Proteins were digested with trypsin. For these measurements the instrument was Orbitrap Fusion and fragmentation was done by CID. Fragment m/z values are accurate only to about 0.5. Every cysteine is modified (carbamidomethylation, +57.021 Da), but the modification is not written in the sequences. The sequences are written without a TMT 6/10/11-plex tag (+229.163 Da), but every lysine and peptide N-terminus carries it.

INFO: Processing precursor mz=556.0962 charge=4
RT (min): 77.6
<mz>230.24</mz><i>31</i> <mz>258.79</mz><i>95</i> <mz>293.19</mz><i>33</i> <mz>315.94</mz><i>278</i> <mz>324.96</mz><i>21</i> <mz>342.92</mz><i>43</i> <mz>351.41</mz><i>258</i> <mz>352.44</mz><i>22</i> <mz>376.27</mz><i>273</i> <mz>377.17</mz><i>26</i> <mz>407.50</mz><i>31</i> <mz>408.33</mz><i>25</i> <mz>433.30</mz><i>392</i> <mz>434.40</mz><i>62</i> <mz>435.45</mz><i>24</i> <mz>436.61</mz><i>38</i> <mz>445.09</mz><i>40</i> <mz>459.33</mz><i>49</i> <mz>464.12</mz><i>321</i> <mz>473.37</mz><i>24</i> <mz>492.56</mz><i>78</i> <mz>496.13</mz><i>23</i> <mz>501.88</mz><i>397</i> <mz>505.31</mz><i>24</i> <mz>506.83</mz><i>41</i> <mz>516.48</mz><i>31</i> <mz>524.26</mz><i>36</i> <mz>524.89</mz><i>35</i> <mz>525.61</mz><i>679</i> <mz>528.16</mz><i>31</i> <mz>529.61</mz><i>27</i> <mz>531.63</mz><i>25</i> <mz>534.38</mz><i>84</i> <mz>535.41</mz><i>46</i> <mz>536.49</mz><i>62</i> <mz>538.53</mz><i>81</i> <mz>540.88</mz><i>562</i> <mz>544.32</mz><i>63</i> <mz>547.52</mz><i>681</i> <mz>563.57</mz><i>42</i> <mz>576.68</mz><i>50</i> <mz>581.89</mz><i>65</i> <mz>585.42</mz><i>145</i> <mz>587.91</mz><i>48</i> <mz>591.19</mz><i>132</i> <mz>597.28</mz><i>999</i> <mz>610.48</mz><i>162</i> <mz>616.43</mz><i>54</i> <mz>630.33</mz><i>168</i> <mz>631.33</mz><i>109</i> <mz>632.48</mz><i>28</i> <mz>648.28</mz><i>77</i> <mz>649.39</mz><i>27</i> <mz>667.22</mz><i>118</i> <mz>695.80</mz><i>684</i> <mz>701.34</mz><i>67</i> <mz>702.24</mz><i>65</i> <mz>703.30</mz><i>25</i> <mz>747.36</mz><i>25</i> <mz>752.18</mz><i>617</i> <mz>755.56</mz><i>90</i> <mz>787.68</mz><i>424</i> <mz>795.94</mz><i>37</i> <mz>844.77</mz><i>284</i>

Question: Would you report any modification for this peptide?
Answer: Modifications to report: none.

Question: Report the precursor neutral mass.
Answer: A neutral mass of 2220.356 Da follows from (m/z − 1.00728) × 4.

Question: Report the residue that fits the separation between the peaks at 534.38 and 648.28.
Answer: The gap comes to 113.90. The residue that fits is asparagine (N), residue mass 114.04.

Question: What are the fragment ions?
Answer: 376.27 y1, 433.30 y2, 534.38 y3, 648.28 y4, 610.48 b7++, 667.22 b8++, 695.80 b9++, 464.12 b9+++, 752.18 b10++, 787.68 b11++, 525.61 b11+++, 844.77 b12++, 597.28 b13+++, 630.33 y4-H2O, 501.88 y8++ or b10+++, 377.17 y1 13C, 434.40 y2 13C, 649.39 y4 13C

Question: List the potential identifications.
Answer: HKAPVIDIGIANTGK, probability 0.99

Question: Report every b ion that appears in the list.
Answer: b7, b8, b9, b10, b11, b12 and b13.

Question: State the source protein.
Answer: Transducin beta-like protein 2 (TBL2, Q9Y4P3), residues 187 to 201.

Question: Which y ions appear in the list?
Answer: y1, y2, y3 and y4.